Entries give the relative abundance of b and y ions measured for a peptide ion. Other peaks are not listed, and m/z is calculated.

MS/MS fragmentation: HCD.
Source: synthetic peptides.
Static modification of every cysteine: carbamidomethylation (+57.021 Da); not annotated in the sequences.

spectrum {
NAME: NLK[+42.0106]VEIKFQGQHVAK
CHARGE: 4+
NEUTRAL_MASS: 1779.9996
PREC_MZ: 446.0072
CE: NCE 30
# mass/charge	Relative intensity	assignment
147.11	0.37	y1
218.15	0.52	y2
227.64	0.08	y4²⁺
228.13	0.18	b2
317.22	0.27	y3
320.18	0.02	y6²⁺
348.20	0.03	y9³⁺
384.21	0.05	y7²⁺
385.89	0.20	y10³⁺
398.24	0.16	b3
428.91	0.02	y11³⁺
454.28	0.23	y4
457.75	0.29	y8²⁺
461.93	0.36	y12³⁺
497.31	0.03	b4
518.63	0.64	y13³⁺
521.79	0.62	y9²⁺
521.96	0.06	b13³⁺
556.33	0.10	y14³⁺
578.34	0.61	y10²⁺
582.34	0.06	y5
639.36	0.60	y6
642.86	1.00	y11²⁺
692.39	0.64	y12²⁺
767.42	0.26	y7
777.44	0.22	y13²⁺
782.44	0.47	b13²⁺
914.48	0.52	y8
1042.58	0.12	y9
}

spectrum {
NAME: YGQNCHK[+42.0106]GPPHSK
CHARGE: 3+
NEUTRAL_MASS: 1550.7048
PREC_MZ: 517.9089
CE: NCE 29
# mass/charge	Relative intensity	assignment
147.11	0.04	y1
221.09	0.10	b2
234.14	0.09	y2
283.16	0.01	y5²⁺
349.15	0.03	b3
396.72	0.02	y7²⁺
465.25	0.03	y8²⁺
468.26	0.03	y4
545.27	0.08	y9²⁺
565.31	0.07	y5
602.29	0.21	y10²⁺
622.33	0.16	y6
659.79	0.03	b11²⁺
666.32	0.12	y11²⁺
694.83	1.00	y12²⁺
703.31	0.01	b12²⁺
792.44	0.07	y7
929.50	0.02	y8
}

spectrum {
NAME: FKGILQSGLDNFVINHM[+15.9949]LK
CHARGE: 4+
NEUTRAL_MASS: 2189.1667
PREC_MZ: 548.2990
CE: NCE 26
# mass/charge	Relative intensity	assignment
147.11	0.03	y1
260.20	0.01	y2
276.17	0.06	b2
280.18	0.02	b5²⁺
329.67	0.02	y5²⁺
344.21	0.10	b6²⁺
386.21	0.03	y6²⁺
387.73	0.01	b7²⁺
407.23	0.03	y3
435.75	0.04	y7²⁺
446.28	0.14	b4
453.91	0.03	y11³⁺
472.91	0.01	y12³⁺
501.93	0.04	y13³⁺
509.28	0.03	y8²⁺
544.29	0.15	y4
544.61	0.03	y14³⁺
559.36	0.19	b5
566.30	0.11	y9²⁺
582.31	0.01	y15³⁺
587.32	0.01	b11²⁺
623.82	0.39	y10²⁺
658.33	0.09	y5
660.85	0.02	b12²⁺
680.36	0.19	y11²⁺
681.71	0.02	y18³⁺
687.42	0.05	b6
708.87	0.40	y12²⁺
752.38	1.00	y13²⁺
771.42	0.14	y6
774.45	0.01	b7
816.41	0.05	y14²⁺
831.47	0.04	b8
870.49	0.06	y7
1017.55	0.02	y8
}

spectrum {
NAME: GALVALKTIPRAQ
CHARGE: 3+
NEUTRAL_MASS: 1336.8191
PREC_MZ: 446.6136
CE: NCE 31
# mass/charge	Relative intensity	assignment
129.07	0.29	b2
242.15	0.37	b3
292.68	0.04	y5²⁺
341.22	0.05	b4
407.25	0.38	y7²⁺
463.79	0.23	y8²⁺
471.27	0.03	y4
499.31	0.94	y9²⁺
548.85	1.00	y10²⁺
584.35	0.81	y5
596.38	0.06	b12²⁺
605.39	0.53	y11²⁺
685.40	0.87	y6
813.49	0.55	y7
926.58	0.14	y8
997.62	0.12	y9
}

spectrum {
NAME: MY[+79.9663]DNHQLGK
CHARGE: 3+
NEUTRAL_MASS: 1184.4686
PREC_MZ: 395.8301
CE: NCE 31
# mass/charge	Relative intensity	assignment
147.11	0.58	y1
204.13	1.00	y2
291.67	0.22	y5²⁺
317.22	0.28	y3
348.69	0.11	y6²⁺
371.11	0.22	b5²⁺
375.08	0.26	b2
406.21	0.11	y7²⁺
435.14	0.33	b6²⁺
445.28	0.20	y4
490.10	0.21	b3
527.72	0.51	y8²⁺
582.34	0.09	y5
741.21	0.24	b5
}

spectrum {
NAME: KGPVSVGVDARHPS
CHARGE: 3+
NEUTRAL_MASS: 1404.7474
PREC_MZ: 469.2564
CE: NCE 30
# mass/charge	Relative intensity	assignment
106.05	0.03	y1
186.12	0.04	b2
203.10	1.00	y2
235.14	0.01	b5²⁺
284.15	0.55	y5²⁺
313.19	0.04	b7²⁺
340.16	0.03	y3
341.67	0.07	y6²⁺
382.24	0.05	b4
391.20	0.04	y7²⁺
419.71	0.11	y8²⁺
496.26	0.03	y4
512.76	0.22	y10²⁺
533.80	0.23	b11²⁺
562.30	0.05	y11²⁺
567.30	0.23	y5
602.33	0.56	b12²⁺
610.82	0.22	y12²⁺
625.37	0.22	b7
639.33	0.44	y13²⁺
682.33	0.33	y6
724.44	0.03	b8
781.40	0.05	y7
838.42	0.33	y8
839.46	0.27	b9
937.48	0.07	y9
1024.52	0.15	y10
1066.60	0.03	b11
}

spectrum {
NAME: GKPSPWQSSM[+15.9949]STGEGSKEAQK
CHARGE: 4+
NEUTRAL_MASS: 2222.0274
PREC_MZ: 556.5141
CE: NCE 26
# mass/charge	Relative intensity	assignment
147.11	0.07	y1
186.12	0.35	b2
327.17	0.09	b6²⁺
346.21	0.04	y3
370.21	0.09	b4
374.20	0.03	y7²⁺
391.20	0.16	b7²⁺
423.53	0.06	y12³⁺
452.54	0.10	y13³⁺
467.24	0.04	y9²⁺
467.26	0.06	b5
481.55	0.08	y14³⁺
517.76	0.10	y10²⁺
524.24	0.07	y15³⁺
551.75	0.07	b10²⁺
561.28	0.38	y11²⁺
586.27	0.02	y16³⁺
618.62	0.29	y17³⁺
634.79	0.35	y12²⁺
647.63	0.04	y18³⁺
653.34	0.13	b6
674.30	0.20	b13²⁺
678.31	0.40	y13²⁺
679.98	0.38	y19³⁺
721.83	1.00	y14²⁺
747.40	0.06	y7
781.40	0.05	b7
785.85	0.19	y15²⁺
868.43	0.03	b8
876.44	0.03	y8
878.89	0.03	y16²⁺
927.42	0.06	y17²⁺
933.46	0.06	y9
}

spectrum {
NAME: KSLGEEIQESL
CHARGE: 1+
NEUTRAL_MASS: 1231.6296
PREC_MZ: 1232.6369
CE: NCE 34
# mass/charge	Relative intensity	assignment
132.10	0.02	y1
216.13	0.05	b2
219.13	0.07	y2
329.22	0.11	b3
348.18	0.03	y3
386.24	0.08	b4
476.24	0.12	y4
515.28	0.43	b5
589.32	0.03	y5
644.33	1.00	b6
757.41	0.92	b7
885.47	0.46	b8
904.43	0.02	y8
1014.51	0.41	b9
1017.51	0.03	y9
1101.54	0.18	b10
1104.54	0.03	y10
}

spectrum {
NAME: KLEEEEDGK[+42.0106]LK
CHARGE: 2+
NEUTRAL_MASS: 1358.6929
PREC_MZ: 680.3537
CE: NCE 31
# mass/charge	Relative intensity	assignment
147.11	0.22	y1
242.19	0.22	b2
260.20	0.22	y2
371.23	0.12	b3
430.30	0.05	y3
487.32	0.46	y4
500.27	0.05	b4
550.76	0.02	b9²⁺
602.35	0.18	y5
616.31	0.01	y10²⁺
629.31	0.05	b5
731.39	0.22	y6
758.36	0.04	b6
860.44	0.28	y7
873.38	0.15	b7
930.41	0.05	b8
989.48	0.42	y8
1100.51	0.43	b9
1118.52	1.00	y9
1213.59	0.16	b10
1231.61	0.70	y10
}